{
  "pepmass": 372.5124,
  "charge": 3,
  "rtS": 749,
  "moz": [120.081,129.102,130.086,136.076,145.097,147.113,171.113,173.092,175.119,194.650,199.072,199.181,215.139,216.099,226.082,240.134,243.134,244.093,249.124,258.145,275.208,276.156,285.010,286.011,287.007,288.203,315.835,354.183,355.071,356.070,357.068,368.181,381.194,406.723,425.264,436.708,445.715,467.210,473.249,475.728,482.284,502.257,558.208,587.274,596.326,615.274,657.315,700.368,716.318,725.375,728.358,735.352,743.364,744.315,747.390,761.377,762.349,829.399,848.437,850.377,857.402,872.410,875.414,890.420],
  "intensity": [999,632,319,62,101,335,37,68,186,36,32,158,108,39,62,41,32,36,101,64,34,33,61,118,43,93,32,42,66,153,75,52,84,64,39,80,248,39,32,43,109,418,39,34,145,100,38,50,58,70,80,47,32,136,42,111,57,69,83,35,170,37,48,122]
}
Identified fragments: 120.081 imm(F), 175.119 y1, 596.326 y5, 482.284 y4, 249.124 a2, 288.203 y2, 725.375 y6, 475.728 y8-H2O++, 354.183 y6-H2O++, 425.264 y3
Call: FENENGHIR
Reliability: 90%
Mods: none | Formula: C47H70N16O16 | Calculated mass: 1114.5156 Da | Precursor error: -0.2 ppm | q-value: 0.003 | Cleavage: one end was not made by the enzyme

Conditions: Protease for the digest: trypsin. The fragmentation method was HCD, and the measurements were made on Q Exactive HF.